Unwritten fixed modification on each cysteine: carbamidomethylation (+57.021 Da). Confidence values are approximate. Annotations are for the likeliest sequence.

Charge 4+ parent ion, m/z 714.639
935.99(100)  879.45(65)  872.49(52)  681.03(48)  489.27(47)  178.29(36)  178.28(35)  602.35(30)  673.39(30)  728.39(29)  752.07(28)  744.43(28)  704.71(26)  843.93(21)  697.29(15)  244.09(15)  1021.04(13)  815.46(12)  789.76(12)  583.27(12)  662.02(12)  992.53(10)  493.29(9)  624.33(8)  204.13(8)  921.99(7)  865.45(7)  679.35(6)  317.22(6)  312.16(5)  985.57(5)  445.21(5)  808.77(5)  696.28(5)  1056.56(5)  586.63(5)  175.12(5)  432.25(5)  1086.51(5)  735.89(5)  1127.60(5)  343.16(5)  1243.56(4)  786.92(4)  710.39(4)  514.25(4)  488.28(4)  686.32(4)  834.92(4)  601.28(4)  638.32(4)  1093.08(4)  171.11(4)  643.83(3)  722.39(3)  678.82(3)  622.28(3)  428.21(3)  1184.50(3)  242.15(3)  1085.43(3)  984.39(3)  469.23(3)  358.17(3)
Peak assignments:
| m/z | ion |
|---|---|
| 204.13 | y2+ |
| 317.22 | y3+ |
| 432.25 | y4+ |
| 489.27 | y5+ |
| 602.35 | y6+ |
| 673.39 | y7+ |
| 744.43 | y8+ |
| 815.46 | y9+ |
| 872.49 | y10+ |
| 985.57 | y11+ |
| 493.29 | y11++ |
| 171.11 | b2+ |
| 643.83 | b13++ |
| 679.35 | b14++ |
| 735.89 | b15++ |
| 843.93 | b17++ |
| 879.45 | b18++ |
| 586.63 | b18+++ |
| 935.99 | b19++ |
| 624.33 | b19+++ |
| 992.53 | b20++ |
| 662.02 | b20+++ |
| 1021.04 | b21++ |
| 681.03 | b21+++ |
| 1056.56 | b22++ |
| 704.71 | b22+++ |
| 728.39 | b23+++ |
| 1127.60 | b24++ |
| 752.07 | b24+++ |
| 789.76 | b25+++ |
| 808.77 | b26+++ |
| 834.92 | b17-H2O++ |
| 710.39 | parent-NH3++++ |
| 242.15 | internal LGA |
| 343.16 | internal GDVA |
Match: GLLAHSDGDVALHALTDALLGAAALGDIGK
Estimated confidence: very high, 99%
PTMs: none | Molecular formula: C125H207N35O41 | Intensity explained: 76% | Bond coverage: 16 of 29 | Residues whose order the peaks leave open: G1-L2, L3-H13, T16-D17, G29-K30

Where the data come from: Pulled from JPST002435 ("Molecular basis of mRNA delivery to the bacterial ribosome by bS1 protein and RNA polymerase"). The sample was taken from Escherichia coli. Sample details: fraction: peptide SEC fraction 6. Proteins were cut into peptides with trypsin. The peptide ions were fragmented by HCD; the mass spectrometer was Orbitrap Fusion Lumos.